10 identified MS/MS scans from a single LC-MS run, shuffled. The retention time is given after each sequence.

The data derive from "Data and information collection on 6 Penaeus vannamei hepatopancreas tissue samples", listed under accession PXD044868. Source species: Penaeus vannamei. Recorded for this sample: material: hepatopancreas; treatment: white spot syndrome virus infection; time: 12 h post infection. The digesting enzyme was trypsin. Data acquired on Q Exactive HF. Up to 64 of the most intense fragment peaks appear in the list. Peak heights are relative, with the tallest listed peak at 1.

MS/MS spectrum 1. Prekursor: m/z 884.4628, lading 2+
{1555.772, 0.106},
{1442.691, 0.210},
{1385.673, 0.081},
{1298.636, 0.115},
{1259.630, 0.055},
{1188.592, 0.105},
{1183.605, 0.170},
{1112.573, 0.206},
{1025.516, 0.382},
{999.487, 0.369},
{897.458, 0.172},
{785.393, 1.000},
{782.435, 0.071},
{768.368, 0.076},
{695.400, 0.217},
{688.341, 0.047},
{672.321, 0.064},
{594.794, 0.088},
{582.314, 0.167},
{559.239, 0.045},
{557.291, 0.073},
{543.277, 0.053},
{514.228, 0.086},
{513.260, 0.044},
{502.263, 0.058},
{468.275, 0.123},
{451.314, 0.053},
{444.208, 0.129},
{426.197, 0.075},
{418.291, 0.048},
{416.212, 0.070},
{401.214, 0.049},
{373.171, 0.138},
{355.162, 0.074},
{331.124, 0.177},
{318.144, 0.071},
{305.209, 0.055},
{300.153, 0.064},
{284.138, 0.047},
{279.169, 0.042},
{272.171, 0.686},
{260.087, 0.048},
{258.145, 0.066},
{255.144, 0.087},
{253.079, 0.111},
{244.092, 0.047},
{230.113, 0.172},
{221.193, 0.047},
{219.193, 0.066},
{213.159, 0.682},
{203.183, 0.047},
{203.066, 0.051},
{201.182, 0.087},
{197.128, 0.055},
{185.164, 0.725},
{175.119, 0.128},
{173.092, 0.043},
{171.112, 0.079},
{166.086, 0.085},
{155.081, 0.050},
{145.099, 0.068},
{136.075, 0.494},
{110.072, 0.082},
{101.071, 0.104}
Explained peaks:
- y1, 175.119
- y2, 272.171
- y3, 401.214
- y4, 502.263
- y5, 688.341
- y6, 785.393
- y8, 999.487
- y9, 1112.573
- y10, 1183.605
- y11, 1298.636
- y12, 1385.673
- y13, 1442.691
- y14, 1555.772
- b2, 213.159
- y2-NH3, 255.144
- y6-NH3, 768.368
- a2, 185.164
- internal-LG, 171.112
- internal-VP, 197.128
- internal-SD, 203.066
- internal-LGS, 258.145
- internal-GSD, 260.087
- internal-PW, 284.138
- internal-DAL, 300.153
- internal-GSDA, 331.124
- internal-LGSD, 373.171
- internal-PWTE, 514.228
Peptide call: IVLGSDALDVPWTEPR (almost certain)
RT: 52.1 min

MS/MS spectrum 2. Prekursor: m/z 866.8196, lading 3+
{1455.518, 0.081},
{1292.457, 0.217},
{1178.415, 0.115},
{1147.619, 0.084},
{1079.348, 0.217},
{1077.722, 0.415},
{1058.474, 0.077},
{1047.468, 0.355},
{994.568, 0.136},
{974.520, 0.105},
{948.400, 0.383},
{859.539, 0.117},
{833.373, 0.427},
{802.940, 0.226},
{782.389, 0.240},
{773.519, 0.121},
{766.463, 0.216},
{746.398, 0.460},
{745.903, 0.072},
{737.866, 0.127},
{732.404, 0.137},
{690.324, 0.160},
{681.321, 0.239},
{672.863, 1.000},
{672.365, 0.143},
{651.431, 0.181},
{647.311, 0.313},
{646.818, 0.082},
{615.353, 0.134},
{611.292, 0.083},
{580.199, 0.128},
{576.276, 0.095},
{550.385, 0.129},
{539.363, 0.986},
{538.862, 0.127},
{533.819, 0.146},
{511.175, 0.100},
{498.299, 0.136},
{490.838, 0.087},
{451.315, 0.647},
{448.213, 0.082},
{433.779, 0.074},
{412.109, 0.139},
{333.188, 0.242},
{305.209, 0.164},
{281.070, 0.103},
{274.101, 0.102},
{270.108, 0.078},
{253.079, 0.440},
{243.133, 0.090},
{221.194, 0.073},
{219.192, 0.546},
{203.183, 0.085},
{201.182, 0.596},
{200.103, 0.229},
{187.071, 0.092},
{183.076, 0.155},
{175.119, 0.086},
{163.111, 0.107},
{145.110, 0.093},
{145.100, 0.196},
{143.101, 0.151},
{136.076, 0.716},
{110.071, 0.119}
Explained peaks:
- y1, 451.315
- y2, 550.385
- y3, 651.431
- y4, 766.463
- y6, 994.568
- b2++, 433.779
- b3++, 498.299
- b4++, 533.819
- b5++, 615.353
- b6++, 672.863
- b7++, 746.398
- b8++, 802.940
- imm Y, 136.076
- intact tag, 305.209
Peptide call: [iTRAQ8plex]-K[iTRAQ8plex]EEAYDFLEVDTVK[iTRAQ8plex] (almost certain)
RT: 45.4 min

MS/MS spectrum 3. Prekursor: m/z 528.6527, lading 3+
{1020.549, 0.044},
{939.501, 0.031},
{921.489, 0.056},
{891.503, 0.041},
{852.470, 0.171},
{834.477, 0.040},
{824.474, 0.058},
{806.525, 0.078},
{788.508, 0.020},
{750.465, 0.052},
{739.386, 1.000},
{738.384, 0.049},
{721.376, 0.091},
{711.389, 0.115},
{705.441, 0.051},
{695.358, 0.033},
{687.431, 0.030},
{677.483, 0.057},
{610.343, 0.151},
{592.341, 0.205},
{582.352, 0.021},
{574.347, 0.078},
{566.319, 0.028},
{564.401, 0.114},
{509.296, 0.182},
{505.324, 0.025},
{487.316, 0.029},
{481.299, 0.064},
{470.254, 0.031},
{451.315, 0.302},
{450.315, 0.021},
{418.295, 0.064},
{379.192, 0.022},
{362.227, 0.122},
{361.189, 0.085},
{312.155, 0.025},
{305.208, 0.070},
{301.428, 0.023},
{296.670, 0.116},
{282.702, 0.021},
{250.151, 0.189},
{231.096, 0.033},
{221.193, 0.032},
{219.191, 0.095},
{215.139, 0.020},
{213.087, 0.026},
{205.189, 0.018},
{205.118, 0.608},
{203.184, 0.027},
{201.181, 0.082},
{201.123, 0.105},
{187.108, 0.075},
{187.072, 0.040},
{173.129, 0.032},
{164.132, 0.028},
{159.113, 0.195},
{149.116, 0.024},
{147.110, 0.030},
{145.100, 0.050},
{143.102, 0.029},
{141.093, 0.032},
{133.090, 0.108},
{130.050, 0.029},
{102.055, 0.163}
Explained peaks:
- y1, 451.315
- y2, 564.401
- y2++, 282.702
- y4, 750.465
- b1, 418.295
- b2, 505.324
- b4, 705.441
- b5, 834.477
- b6, 891.503
- b7, 1020.549
- b2-H2O, 487.316
- b3-H2O, 574.347
- b4-H2O, 687.431
- imm E, 102.055
Peptide call: [iTRAQ8plex]-LSSLEGELK[iTRAQ8plex] (almost certain)
RT: 45.1 min

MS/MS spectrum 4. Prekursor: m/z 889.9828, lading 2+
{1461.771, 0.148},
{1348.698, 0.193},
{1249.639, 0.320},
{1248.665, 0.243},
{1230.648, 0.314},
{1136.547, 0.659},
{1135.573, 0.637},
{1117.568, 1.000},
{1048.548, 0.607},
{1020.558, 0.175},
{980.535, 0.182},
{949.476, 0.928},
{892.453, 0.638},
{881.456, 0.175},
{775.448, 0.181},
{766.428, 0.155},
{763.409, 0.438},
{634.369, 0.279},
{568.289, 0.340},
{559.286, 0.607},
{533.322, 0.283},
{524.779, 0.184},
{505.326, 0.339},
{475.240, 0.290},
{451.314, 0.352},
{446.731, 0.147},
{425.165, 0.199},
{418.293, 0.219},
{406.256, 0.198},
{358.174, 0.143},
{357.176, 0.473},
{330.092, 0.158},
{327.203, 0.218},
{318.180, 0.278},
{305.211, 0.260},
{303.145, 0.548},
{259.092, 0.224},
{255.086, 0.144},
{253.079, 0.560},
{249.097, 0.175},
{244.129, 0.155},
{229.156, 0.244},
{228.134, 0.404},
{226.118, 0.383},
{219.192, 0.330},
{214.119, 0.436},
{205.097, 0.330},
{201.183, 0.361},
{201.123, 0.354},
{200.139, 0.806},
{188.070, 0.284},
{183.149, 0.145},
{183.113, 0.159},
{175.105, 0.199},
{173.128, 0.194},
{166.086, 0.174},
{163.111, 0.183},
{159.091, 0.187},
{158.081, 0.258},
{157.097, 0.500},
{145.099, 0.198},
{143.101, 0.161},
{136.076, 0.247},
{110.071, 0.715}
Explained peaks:
- y1, 205.097
- y2, 318.180
- b1, 406.256
- b2, 505.326
- b3, 634.369
- b4, 763.409
- b5, 892.453
- b6, 949.476
- b7, 1048.548
- b8, 1135.573
- b9, 1248.665
- b11, 1461.771
- b8-H2O, 1117.568
- b9-H2O, 1230.648
- p-NH3++, 881.456
- internal-GVS-H2O, 226.118
- internal-GVS, 244.129
- internal-LVN, 327.203
- imm W, 159.091
- intact tag, 305.211
Peptide call: [iTRAQ8plex]-TVEEEGVSLVNIW (almost certain)
RT: 56.2 min

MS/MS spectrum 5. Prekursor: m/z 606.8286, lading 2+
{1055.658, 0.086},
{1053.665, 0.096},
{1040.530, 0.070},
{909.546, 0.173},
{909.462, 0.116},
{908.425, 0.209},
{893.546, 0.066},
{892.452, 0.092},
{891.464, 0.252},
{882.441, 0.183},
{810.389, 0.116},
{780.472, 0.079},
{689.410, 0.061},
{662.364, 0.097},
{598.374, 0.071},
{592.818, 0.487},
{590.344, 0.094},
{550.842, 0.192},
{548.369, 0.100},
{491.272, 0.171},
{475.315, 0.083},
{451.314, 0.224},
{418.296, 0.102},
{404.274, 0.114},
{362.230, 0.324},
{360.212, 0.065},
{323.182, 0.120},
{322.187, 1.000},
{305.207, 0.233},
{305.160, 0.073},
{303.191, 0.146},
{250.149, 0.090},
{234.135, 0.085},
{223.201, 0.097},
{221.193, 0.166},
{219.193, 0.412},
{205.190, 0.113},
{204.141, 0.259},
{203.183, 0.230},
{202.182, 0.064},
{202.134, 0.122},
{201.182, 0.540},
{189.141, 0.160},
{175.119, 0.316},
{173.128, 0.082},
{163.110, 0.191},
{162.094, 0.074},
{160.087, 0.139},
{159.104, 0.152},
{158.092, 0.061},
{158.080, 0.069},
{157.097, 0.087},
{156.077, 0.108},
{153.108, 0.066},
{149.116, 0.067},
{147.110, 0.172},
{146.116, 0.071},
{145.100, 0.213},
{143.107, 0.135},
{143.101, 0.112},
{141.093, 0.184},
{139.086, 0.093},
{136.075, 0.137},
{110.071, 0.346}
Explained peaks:
- y1, 175.119
- y2, 322.187
- b1, 362.230
- b2, 491.272
- b3, 590.344
- b4, 689.410
- b6, 891.464
- y1-NH3, 158.092
- y2-NH3, 305.160
Peptide call: [iTRAQ8plex]-GEVVSDFR (almost certain)
RT: 33.6 min

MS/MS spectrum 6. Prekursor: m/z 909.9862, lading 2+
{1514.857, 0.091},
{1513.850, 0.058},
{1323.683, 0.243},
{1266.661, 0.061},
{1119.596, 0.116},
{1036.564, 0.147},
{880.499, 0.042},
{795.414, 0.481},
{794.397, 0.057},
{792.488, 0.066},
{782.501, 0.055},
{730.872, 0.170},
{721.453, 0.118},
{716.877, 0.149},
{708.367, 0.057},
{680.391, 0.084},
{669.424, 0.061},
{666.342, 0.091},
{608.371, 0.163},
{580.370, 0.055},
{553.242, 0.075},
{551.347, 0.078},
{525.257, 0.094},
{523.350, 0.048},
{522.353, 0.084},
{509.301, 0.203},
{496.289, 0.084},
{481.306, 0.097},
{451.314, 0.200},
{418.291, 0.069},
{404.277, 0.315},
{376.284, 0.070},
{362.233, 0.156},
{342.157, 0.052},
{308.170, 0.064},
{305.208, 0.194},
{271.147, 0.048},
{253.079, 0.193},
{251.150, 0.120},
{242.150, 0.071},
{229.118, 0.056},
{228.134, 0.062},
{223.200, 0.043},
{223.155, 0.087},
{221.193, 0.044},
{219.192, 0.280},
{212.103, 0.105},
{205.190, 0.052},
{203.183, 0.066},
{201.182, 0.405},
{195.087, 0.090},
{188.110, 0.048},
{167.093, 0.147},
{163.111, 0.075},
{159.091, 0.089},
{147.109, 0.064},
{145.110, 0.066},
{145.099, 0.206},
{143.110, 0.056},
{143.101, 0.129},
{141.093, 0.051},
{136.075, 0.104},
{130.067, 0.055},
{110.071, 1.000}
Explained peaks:
- y4, 496.289
- b1, 404.277
- b2, 551.347
- b3, 680.391
- b4, 795.414
- b7, 1119.596
- b8, 1266.661
- b9, 1323.683
- b10++, 730.872
- y2-H2O, 228.134
- y2-NH3, 229.118
- a1, 376.284
- a2, 523.350
- internal-GHI, 308.170
- internal-FGH, 342.157
- imm H, 110.071
Peptide call: [iTRAQ8plex]-VFEDLPNFGHIQV (almost certain)
RT: 55.2 min

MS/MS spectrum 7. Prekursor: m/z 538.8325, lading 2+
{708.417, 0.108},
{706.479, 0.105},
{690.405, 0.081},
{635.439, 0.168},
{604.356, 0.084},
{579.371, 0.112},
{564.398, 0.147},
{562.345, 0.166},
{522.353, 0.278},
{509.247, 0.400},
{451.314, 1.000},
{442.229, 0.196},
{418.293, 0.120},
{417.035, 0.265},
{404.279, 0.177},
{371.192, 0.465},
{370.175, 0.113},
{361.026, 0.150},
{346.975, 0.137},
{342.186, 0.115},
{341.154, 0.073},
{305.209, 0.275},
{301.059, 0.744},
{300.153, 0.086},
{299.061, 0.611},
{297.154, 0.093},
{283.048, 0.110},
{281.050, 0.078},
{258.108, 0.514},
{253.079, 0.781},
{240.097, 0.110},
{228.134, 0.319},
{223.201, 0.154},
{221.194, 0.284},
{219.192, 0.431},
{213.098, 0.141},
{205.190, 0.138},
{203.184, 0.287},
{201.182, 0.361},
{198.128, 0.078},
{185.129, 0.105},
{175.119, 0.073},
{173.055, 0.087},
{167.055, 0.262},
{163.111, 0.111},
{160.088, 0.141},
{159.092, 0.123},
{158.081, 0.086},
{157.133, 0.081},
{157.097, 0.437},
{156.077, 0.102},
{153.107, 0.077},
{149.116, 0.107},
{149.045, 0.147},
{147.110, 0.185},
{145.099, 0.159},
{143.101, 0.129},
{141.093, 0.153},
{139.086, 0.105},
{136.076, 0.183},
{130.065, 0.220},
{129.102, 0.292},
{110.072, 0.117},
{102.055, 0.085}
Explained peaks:
- y1, 451.314
- y2, 564.398
- y3, 635.439
- y4, 706.479
- b2, 258.108
- b3, 371.192
- b4, 442.229
- b2-H2O, 240.097
- imm E, 102.055
Peptide call: QEIAALK[iTRAQ8plex] (highly likely)
RT: 46.0 min

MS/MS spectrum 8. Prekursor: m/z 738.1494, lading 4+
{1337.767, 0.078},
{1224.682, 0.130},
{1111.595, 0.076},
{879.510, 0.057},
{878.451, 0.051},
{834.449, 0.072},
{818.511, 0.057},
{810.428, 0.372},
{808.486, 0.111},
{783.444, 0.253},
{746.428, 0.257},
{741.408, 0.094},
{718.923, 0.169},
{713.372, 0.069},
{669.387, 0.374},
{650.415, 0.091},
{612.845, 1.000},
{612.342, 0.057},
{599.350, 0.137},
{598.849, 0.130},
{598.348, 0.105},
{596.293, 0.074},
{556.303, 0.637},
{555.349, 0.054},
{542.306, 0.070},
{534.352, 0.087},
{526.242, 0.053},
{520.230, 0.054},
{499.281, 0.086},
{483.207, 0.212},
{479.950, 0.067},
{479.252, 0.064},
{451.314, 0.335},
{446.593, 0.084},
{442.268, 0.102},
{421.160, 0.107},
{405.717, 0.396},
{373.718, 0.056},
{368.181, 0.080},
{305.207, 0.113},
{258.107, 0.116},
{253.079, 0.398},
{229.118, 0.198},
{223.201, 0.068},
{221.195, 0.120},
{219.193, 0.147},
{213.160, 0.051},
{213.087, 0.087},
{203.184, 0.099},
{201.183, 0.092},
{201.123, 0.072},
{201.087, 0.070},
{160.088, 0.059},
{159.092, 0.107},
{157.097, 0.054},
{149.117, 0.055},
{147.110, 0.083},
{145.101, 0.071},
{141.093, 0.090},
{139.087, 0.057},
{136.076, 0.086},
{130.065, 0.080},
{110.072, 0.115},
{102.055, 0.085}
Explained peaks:
- y1, 451.314
- y2, 598.348
- y3, 713.372
- y4, 810.428
- y4++, 405.717
- y5++, 479.252
- b1, 442.268
- b2, 555.349
- b6++, 499.281
- b7, 1111.595
- b7++, 556.303
- b8, 1224.682
- b8++, 612.845
- b9, 1337.767
- b9++, 669.387
- b10++, 718.923
- b11++, 783.444
- y2-CH4SO, 534.352
- y4-CH4SO, 746.428
- y4-CH4SO++, 373.718
- internal-AE, 201.087
- internal-LD-CO, 201.123
- internal-PD, 213.087
- internal-IV, 213.160
- internal-LD, 229.118
- internal-AEG, 258.107
- imm E, 102.055
- imm H, 110.072
Peptide call: [iTRAQ8plex]-HIVLDDNLIVEVAEGAFPDM[Oxidation]K[iTRAQ8plex] (almost certain)
RT: 55.2 min

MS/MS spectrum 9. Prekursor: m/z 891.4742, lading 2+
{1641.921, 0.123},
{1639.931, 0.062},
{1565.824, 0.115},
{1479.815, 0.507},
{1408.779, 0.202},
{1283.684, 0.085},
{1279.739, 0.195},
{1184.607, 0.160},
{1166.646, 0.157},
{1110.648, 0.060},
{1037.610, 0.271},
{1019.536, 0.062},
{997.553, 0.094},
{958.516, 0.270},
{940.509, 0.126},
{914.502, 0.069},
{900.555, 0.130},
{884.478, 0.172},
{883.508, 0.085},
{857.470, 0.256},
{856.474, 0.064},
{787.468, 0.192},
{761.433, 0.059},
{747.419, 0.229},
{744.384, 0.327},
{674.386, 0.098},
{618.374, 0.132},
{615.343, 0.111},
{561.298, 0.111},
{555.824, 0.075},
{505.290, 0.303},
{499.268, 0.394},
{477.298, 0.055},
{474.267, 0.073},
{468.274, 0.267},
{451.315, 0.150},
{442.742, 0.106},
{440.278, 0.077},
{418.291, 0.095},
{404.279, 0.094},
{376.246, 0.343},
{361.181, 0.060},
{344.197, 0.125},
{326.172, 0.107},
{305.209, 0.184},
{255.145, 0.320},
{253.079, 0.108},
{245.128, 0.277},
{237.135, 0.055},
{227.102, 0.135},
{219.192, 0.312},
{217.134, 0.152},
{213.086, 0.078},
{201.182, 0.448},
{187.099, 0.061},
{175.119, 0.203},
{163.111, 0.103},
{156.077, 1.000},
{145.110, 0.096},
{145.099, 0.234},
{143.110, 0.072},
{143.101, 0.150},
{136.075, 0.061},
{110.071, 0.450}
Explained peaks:
- y1, 156.077
- y2, 255.145
- y4, 499.268
- b1, 468.274
- b2, 615.343
- b3, 744.384
- b4, 857.470
- b5, 958.516
- b7, 1184.607
- b8, 1283.684
- y2-H2O, 237.135
- b5-H2O, 940.509
- a1, 440.278
- internal-PEV, 326.172
- internal-VPF, 344.197
- imm H, 110.071
- imm Y, 136.075
- intact tag, 305.209
Peptide call: [iTRAQ8plex]-YFEITPEVPFVH (almost certain)
RT: 54.5 min

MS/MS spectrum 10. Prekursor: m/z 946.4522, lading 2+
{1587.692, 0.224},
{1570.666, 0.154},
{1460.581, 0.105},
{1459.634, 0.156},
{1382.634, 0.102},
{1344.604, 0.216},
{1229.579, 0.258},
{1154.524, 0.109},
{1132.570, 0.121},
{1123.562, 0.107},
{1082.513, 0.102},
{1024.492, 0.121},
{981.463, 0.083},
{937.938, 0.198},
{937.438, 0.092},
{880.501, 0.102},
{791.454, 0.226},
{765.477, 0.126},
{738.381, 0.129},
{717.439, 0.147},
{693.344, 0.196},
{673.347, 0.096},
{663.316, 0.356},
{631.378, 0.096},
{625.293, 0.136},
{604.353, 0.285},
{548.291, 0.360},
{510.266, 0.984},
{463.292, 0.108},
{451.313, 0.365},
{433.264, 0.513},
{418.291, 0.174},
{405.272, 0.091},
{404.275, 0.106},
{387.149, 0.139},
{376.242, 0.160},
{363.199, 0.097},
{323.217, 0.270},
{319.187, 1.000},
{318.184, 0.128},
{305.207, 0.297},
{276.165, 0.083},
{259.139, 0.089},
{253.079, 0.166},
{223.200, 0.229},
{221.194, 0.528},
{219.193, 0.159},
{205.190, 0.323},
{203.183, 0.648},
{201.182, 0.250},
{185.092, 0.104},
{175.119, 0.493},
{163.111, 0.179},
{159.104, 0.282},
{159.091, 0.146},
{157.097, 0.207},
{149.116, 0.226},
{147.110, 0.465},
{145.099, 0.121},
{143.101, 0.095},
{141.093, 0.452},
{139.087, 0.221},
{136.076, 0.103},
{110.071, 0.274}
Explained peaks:
- y1, 175.119
- y2, 276.165
- y3, 363.199
- y4, 510.266
- y5, 625.293
- y6, 738.381
- y8, 981.463
- y9, 1082.513
- y10, 1229.579
- y11, 1344.604
- y12, 1459.634
- b2, 548.291
- b3, 663.316
- b7, 1154.524
- b9, 1382.634
- y2-NH3, 259.139
- a1, 405.272
- p-H2O++, 937.438
- p-NH3++, 937.938
Peptide call: [iTRAQ8plex]-QDDFTNEIDFSTR (almost certain)
RT: 41.8 min